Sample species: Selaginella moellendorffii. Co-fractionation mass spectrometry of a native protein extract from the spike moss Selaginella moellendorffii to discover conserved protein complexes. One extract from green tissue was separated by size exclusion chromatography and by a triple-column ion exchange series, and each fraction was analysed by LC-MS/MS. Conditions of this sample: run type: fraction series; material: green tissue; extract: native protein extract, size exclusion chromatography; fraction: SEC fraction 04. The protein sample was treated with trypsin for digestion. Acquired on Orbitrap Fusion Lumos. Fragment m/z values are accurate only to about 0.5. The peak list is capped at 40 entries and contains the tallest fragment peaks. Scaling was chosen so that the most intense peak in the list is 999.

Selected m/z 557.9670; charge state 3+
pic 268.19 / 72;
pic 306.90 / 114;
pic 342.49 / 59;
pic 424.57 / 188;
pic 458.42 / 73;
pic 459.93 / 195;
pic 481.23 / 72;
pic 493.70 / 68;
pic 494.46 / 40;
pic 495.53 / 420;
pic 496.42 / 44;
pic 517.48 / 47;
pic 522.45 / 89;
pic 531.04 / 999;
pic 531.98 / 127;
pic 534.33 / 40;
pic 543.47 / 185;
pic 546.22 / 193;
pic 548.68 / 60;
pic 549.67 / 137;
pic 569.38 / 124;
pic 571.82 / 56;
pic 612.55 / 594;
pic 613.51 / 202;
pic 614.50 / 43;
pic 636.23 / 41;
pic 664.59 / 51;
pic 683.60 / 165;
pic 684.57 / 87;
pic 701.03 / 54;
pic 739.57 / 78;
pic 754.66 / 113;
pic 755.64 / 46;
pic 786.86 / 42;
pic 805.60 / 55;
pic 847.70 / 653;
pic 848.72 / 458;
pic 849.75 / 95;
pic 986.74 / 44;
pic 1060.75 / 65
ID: REDFEQLAAPLLNR
Assignment confidence: very likely, 90%
Chemical formula: C73H118N22O23 | Calculated mass: 1670.8740 Da | Backbone bonds with an ion: 4 of 13 | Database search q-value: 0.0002 | Precursor neutral mass: 1670.879 Da | Stretches of unproven order: R1-Q6, P10-R14
What each peak is: b2-H2O 268.19 | y5^2+ 306.90 | y6^2+ 342.49 | b7^2+ 459.93 | b8^2+ 495.53 | b9^2+ 531.04 | y5 612.55 | y5 iso1 613.51 | y6 683.60 | y6 iso1 684.57 | y7 754.66 | y7 iso1 755.64 | b6 805.60 | b9 1060.75